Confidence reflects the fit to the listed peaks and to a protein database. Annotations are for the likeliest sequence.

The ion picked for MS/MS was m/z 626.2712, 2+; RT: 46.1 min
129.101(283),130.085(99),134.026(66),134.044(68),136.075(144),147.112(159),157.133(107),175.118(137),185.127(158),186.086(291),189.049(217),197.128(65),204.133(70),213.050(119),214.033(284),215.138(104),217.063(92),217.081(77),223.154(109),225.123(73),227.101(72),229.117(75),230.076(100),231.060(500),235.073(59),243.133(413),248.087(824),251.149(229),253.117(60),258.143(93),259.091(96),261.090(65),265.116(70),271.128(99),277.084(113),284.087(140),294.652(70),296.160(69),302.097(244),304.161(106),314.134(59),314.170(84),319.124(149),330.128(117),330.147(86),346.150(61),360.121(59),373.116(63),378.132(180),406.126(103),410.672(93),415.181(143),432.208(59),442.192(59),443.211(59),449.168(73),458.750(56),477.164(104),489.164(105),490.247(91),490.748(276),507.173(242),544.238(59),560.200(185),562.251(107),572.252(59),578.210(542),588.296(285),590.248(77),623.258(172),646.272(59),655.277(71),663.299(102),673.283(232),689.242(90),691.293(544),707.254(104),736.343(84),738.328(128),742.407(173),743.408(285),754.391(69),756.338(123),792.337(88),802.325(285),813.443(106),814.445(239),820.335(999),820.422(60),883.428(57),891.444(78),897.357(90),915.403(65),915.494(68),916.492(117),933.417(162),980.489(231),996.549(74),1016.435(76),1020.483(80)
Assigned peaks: 134.04 -> y1, 248.09 -> y2, 319.12 -> y3, 432.21 -> y4, 378.13 -> b3, 507.17 -> b4, 578.21 -> b5, 691.29 -> b6, 820.34 -> b7, 933.42 -> b8, 230.08 -> y2-H2O, 231.06 -> y2-NH3, 302.10 -> y3-NH3, 415.18 -> y4-NH3, 314.13 -> b3-CH4SO, 360.12 -> b3-H2O, 489.16 -> b4-H2O, 560.20 -> b5-H2O, 673.28 -> b6-H2O, 756.34 -> b7-CH4SO, 802.33 -> b7-H2O, 915.40 -> b8-H2O, 663.30 -> a6, 792.34 -> a7, 296.16 -> int EAL-H2O, 314.17 -> int EAL, 330.13 -> int EEA, 406.13 -> int M[+15.9949]EE, 443.21 -> int EEAL, 477.16 -> int M[+15.9949]EEA
Peptide call: TM[+15.9949]EEALELAND (confidence 0.99)
Chemical formula: C50H82N12O23S | Calculated mass: 1250.5336 Da | Intensity explained: 44% | Bond coverage: 8 of 10 | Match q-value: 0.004 | Precursor neutral mass: 1250.528 Da | Termini: one end was not made by the enzyme | Order not fixed by the main ion series: T1-E3

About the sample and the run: The proteins underwent trypsin digestion. Instrument and fragmentation method: Orbitrap Fusion Lumos, HCD.